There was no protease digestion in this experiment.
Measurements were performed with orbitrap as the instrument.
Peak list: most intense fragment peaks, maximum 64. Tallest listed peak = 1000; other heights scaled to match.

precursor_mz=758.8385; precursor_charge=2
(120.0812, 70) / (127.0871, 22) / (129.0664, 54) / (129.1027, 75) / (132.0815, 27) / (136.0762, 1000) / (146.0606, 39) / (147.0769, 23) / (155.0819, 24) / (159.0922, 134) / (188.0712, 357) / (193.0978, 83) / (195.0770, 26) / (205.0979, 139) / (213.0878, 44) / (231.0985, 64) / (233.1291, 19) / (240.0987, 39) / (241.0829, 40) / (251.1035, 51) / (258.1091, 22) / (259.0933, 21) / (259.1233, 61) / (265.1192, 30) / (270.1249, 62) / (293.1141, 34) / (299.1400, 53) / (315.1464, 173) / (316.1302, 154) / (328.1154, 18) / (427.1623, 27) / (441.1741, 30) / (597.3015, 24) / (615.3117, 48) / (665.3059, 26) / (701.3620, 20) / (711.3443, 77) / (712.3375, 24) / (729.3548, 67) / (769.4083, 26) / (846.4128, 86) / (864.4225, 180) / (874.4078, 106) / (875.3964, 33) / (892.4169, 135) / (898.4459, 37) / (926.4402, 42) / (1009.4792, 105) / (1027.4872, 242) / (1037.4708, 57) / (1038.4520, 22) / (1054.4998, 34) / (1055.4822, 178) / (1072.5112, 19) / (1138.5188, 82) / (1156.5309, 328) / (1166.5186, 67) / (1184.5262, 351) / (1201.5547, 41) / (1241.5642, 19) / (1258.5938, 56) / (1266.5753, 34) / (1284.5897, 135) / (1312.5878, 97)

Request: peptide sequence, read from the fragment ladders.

The uncharged mass of the precursor at m/z 758.8385 (2+) is 1515.662 Da.

b ladder, starting at 1.007 for a proton, read from the N-terminus:
b2 259.0933: +258.0860 = a gap consistent with E + E
b? 615.3117: +356.2184 = a gap, not read here
b? 729.3548: +114.0431 = N
b? 892.4169: +163.0621 = Y
b? 1055.4822: +163.0653 = Y
b? 1184.5262: +129.0440 = E
b? 1312.5878: +128.0616 = Q
From the final b ion to the full peptide (MH+, water subtracted): 186.07 = W

These steps get as far as {258.0860}{356.2184}NYYEQW, leaving the gaps open.

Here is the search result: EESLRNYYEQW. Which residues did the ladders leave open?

258.0860: EE, 258.085 by calculation
356.2184: SLR, 356.217 by calculation
Calculated mass 1515.663 Da; observed 1515.662 Da.

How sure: 99%
Labelled peaks:
immonium Y	136.0762
immonium W	159.0922
y1	205.0979
a2	231.0985
int. EQ-H2O	240.0987
b2-H2O	241.0829
int. EQ	258.1091
b2	259.0933
int. YE-CO	265.1192
int. YE	293.1141
y2-H2O	315.1464
y2-NH3	316.1302
b3-H2O	328.1154
b5-H2O	597.3015
b5	615.3117
a6	701.3620
b6-H2O	711.3443
b6	729.3548
a7	864.4225
b7-H2O	874.4078
b7-NH3	875.3964
b7	892.4169
a8	1027.4872
b8-H2O	1037.4708
b8-NH3	1038.4520
b8	1055.4822
a9	1156.5309
b9-H2O	1166.5186
b9	1184.5262
y9-NH3	1241.5642
y9	1258.5938
a10	1284.5897
b10	1312.5878